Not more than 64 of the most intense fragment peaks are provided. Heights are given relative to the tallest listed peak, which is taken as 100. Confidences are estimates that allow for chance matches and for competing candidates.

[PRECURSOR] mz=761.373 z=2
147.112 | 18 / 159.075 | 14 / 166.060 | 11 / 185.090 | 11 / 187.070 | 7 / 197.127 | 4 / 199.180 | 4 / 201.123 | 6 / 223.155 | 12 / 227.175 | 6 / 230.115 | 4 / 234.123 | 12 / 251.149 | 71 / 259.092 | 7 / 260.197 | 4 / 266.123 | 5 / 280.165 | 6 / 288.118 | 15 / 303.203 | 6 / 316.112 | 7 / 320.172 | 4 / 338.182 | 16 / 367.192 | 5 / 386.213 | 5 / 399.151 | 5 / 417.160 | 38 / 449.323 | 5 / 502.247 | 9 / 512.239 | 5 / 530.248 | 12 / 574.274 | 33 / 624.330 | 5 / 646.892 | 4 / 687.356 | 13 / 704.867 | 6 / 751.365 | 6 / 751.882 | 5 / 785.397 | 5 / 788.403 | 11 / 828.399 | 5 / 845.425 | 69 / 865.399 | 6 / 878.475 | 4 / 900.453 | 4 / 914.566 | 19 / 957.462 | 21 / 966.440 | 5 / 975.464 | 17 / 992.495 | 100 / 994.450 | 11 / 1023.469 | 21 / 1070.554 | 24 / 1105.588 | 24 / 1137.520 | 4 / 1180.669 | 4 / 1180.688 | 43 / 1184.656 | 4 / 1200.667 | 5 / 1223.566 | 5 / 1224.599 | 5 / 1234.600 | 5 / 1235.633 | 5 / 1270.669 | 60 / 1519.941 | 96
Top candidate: TGEEIFGTIGMRPN - 99%
Formula: C65H104N18O22S | Theoretical neutral mass: 1520.7293 Da | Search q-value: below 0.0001 | Protein: Protein arginine N-methyltransferase 1 (PRMT1, Q99873) | Location: 327-340 | Taxon: Homo sapiens | Observed mass: 1520.731 Da | Peptide ends: one end was not made by the enzyme | Order taken from the database: T1-G2, G10-M11, P13-N14
Annotation: 992.495 (y9), 845.425 (y8), 417.160 (b4), 574.274 (y5), 1105.588 (y10), 975.464 (y9-NH3), 288.118 (b3), 159.075 (b2), 687.356 (y6), 530.248 (b5), 788.403 (y7), 502.247 (a5), 316.112 (int. GEE), 386.213 (y3), 399.151 (b4-H2O), 512.239 (b5-H2O), 828.399 (y8-NH3), 230.115 (y2)

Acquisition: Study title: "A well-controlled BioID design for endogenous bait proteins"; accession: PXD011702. The sample originates from Homo sapiens. Sample conditions: strain: HCT116; material: cells; treatment: doxorubicin and biotin; dose: doxorubicin 1 µM; biotin 50 µM; time: 24 h; medium: McCoy's 5A with dialyzed FBS; extract: streptavidin enrichment of biotinylated proteins. Proteins were cut into peptides with trypsin. MS instrument: Q Exactive. Where isotope peaks gave a fragment's charge, it was converted to its singly charged m/z.